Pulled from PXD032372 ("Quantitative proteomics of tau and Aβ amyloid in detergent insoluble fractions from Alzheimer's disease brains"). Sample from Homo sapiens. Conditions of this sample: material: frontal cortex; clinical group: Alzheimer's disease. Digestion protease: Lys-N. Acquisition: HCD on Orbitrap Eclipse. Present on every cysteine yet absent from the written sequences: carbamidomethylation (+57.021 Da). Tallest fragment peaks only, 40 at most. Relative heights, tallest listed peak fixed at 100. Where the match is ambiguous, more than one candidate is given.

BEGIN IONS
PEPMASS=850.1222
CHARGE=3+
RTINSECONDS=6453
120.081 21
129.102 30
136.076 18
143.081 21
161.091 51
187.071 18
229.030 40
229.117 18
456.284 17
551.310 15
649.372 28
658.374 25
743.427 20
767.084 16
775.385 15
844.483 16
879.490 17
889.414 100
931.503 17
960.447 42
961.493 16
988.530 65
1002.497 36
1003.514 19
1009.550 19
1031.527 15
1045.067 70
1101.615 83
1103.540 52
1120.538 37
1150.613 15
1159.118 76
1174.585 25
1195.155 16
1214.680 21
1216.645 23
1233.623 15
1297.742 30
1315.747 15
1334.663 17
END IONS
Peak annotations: y2+ +AA 161.091, y12+ 1120.538, y13+ +I 1233.623, y14+ +T 1334.663, y21++ 1003.514, b4+ 456.284, b7+ +SSL 743.427, b8+ +T 844.483, b9+ +S 931.503, b10+ +G 988.530, b11+ +L 1101.615, b11++ 551.310, b12+ +L 1214.680, b13+ +T 1315.747, b13++ 658.374, b20++ 1009.550, b21++ +A 1045.067, b23++ +LD 1159.118, y2-H2O+ 143.081, b13-H2O+ 1297.742, b13-H2O++ 649.372, b23-NH3++ 1150.613, int. DA 187.071, int. DL 229.117, imm. F 120.081
Suggested sequence: KDLVSSLTSGLLTIGDRFGGALDAAA
Estimated probability: 0.99
Other possibilities: none
Modifications: none
Share of listed intensity explained: 62%
Bonds covered: 14 of 25
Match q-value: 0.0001
Source protein: ATP-citrate synthase (ACLY, P53396)
Taxon: Homo sapiens
Measured neutral mass: 2547.345 Da